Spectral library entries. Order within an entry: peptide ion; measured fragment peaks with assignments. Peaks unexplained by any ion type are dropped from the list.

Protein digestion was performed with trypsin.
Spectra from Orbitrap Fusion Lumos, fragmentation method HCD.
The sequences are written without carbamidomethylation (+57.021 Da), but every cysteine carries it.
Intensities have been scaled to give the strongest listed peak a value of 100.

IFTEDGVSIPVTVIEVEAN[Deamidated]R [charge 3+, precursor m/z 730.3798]
169.132 ... 22 [internal PV-CO]
175.118 ... 21 [y1]
197.127 ... 16 [internal PV]
201.122 ... 10 [internal SI]
215.138 ... 27 [internal IE-CO]
233.163 ... 15 [a2]
243.133 ... 29 [internal IE]
261.158 ... 13 [b2]
280.164 ... 45 [internal SIP-H2O]
298.174 ... 28 [internal SIP]
361.181 ... 12 [y3]
397.243 ... 11 [internal VSIP]
490.223 ... 23 [y4]
589.292 ... 46 [y5]
614.331 ... 10 [y11++]
718.334 ... 74 [y6]
744.353 ... 10 [b7-H2O]
762.362 ... 12 [b7]
831.414 ... 100 [y7]
930.486 ... 35 [y8]
944.466 ... 38 [b9-H2O]
962.475 ... 13 [b9]
1031.532 ... 73 [y9]
1130.599 ... 13 [y10]
1227.654 ... 64 [y11]
Confidence: very strong, 98%

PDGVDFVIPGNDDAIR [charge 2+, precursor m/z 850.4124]
175.117 ... 3 [y1]
213.085 ... 6 [b2]
263.101 ... 1 [internal DF]
270.107 ... 12 [b3]
272.122 ... 2 [internal DGV]
341.180 ... 13 [a4]
359.238 ... 8 [y3]
362.168 ... 4 [internal VDF]
369.174 ... 11 [b4]
387.149 ... 1 [internal DGVD]
419.190 ... 2 [internal GVDF]
466.190 ... 8 [b5-H2O]
474.264 ... 6 [y4]
484.201 ... 19 [b5]
603.274 ... 6 [a6]
613.258 ... 3 [b6-H2O]
631.268 ... 13 [b6]
702.341 ... 8 [a7]
712.325 ... 3 [b7-H2O]
730.335 ... 13 [b7]
760.353 ... 5 [y7]
815.423 ... 2 [a8]
839.393 ... 1 [y8-H2O]
840.379 ... 4 [y8-NH3]
843.418 ... 4 [b8]
857.404 ... 100 [y8]
952.477 ... 2 [y9-H2O]
970.488 ... 36 [y9]
1069.555 ... 21 [y10]
1216.623 ... 16 [y11]
1331.649 ... 21 [y12]
1430.717 ... 1 [y13]
1487.739 ... 3 [y14]
1602.764 ... 3 [y15]
Confidence: very strong, 99%

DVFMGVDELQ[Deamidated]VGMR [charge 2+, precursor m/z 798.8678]
175.117 ... 11 [y1]
187.106 ... 23 [a2]
215.101 ... 26 [b2]
251.119 ... 18 [internal FM-CO]
279.113 ... 4 [internal FM]
336.135 ... 9 [internal FMG]
362.169 ... 26 [b3]
363.178 ... 12 [y3]
403.163 ... 4 [internal MGVD]
462.246 ... 12 [y4]
522.233 ... 4 [a5]
550.231 ... 6 [b5]
591.288 ... 8 [y5]
704.371 ... 14 [y6]
815.398 ... 4 [y7-H2O]
833.411 ... 15 [y7]
948.439 ... 58 [y8]
1047.508 ... 15 [y9]
1104.527 ... 100 [y10]
1235.568 ... 41 [y11]
1382.630 ... 15 [y12]
Confidence: very strong, 99%

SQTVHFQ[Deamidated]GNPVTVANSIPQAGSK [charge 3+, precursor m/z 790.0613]
173.127 ... 4 [internal TV-CO]
201.122 ... 5 [internal TV]
226.117 ... 4 [internal PQ]
280.164 ... 20 [internal PVT-H2O]
291.164 ... 4 [y3]
297.154 ... 6 [internal PQA]
298.174 ... 5 [internal PVT]
362.201 ... 9 [y4]
492.213 ... 5 [b9-NH3++]
500.725 ... 9 [b9++]
540.741 ... 4 [b10-NH3++]
549.251 ... 9 [b10++]
553.270 ... 5 [b5]
569.300 ... 5 [y6-H2O]
587.311 ... 100 [y6]
640.303 ... 17 [b12-H2O++]
649.308 ... 8 [b12++]
689.835 ... 5 [b13-H2O++]
700.394 ... 11 [y7]
787.425 ... 11 [y8]
829.378 ... 8 [b7]
884.442 ... 6 [y9-NH3]
886.400 ... 6 [b8]
901.467 ... 24 [y9]
955.476 ... 6 [y10-NH3]
972.502 ... 21 [y10]
982.436 ... 4 [b9-H2O]
983.418 ... 8 [b9-NH3]
1000.441 ... 87 [b9]
1071.572 ... 8 [y11]
1155.592 ... 8 [y12-NH3]
1172.618 ... 23 [y12]
1196.562 ... 9 [b11]
1279.599 ... 10 [b12-H2O]
Confidence: strong, 85%
Alternative assignments: SQ[Deamidated]TVHFQGNPVTVANSIPQAGSK (very weak, 10%)

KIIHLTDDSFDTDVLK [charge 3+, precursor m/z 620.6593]
217.080 ... 13 [internal TD]
251.149 ... 38 [internal IH]
260.195 ... 37 [y2]
316.148 ... 12 [internal TDV]
332.107 ... 26 [internal TDD]
353.731 ... 11 [b6++]
355.268 ... 11 [b3]
359.263 ... 17 [y3]
364.232 ... 24 [internal IIH]
431.175 ... 21 [internal DTDV]
468.758 ... 16 [b8++]
474.290 ... 12 [y4]
475.299 ... 19 [b4-NH3]
492.326 ... 46 [b4]
512.274 ... 16 [b9++]
575.336 ... 51 [y5]
605.409 ... 19 [b5]
672.354 ... 11 [y6-H2O]
690.362 ... 100 [y6]
751.359 ... 12 [b13++]
751.858 ... 15 [b13++ isotope]
753.355 ... 14 [y13++]
837.429 ... 55 [y7]
924.461 ... 38 [y8]
936.507 ... 15 [b8]
1005.532 ... 15 [b9-H2O]
1023.540 ... 32 [b9]
1039.486 ... 25 [y9]
1154.512 ... 33 [y10]
1255.560 ... 25 [y11]
1368.635 ... 11 [y12]
Confidence: very strong, 99%